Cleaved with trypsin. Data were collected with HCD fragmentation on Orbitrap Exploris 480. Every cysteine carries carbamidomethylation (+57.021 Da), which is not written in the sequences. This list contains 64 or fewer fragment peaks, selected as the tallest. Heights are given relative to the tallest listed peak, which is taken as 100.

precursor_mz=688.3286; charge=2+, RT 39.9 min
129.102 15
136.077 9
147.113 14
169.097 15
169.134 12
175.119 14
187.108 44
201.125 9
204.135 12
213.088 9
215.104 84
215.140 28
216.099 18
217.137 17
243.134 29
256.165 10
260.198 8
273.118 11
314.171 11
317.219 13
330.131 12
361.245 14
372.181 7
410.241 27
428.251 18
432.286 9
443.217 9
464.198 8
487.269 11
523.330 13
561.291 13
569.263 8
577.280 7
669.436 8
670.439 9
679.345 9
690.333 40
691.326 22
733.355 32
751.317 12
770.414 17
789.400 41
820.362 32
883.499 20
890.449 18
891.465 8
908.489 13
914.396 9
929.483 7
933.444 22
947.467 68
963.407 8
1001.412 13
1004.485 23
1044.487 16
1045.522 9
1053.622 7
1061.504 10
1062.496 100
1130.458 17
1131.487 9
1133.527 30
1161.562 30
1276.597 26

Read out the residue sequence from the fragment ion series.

A neutral mass of 1374.643 Da follows from the precursor at m/z 688.3286 with charge 2+.

The y ladder begins at 19.018 (water plus a proton) and is read from the C-terminus:
y1 175.119: +156.101 = R
y3 464.198: +289.079 = a mass that would fit C(+57.02) + E
y4 577.280: +113.082 = L/I
y5 691.326: +114.046 = N
y6 820.362: +129.036 = E
y7 933.444: +113.082 = L/I
y8 1004.485: +71.041 = A
y9 1133.527: +129.042 = E
Intact peptide (MH+) less the final y ion: 242.12 = a mass that would fit E + L/I, or K + N

b series, read from the N-terminus, beginning at a proton (1.007):
b2 243.134: +242.127 = a mass that would fit E + L/I, or K + N
b3 372.181: +129.047 = E
b4 443.217: +71.036 = A

Combined: [gap 242.127]EALENL[gap 289.079]R. These steps give only the mass of each gap. L is written for L/I.

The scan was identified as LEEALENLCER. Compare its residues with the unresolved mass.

242.127 Da is LE, whose residues add up to 242.127.
289.079 Da is C[+57.0215]E, whose residues add up to 289.073.
Whole peptide: calculated 1374.645 Da, measured 1374.643.

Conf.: near certain
Explained peaks: 175.119 y(1); 464.198 y(3); 577.280 y(4); 691.326 y(5); 820.362 y(6); 933.444 y(7); 1004.485 y(8); 1133.527 y(9); 243.134 b(2); 372.181 b(3); 443.217 b(4); 215.140 a(2)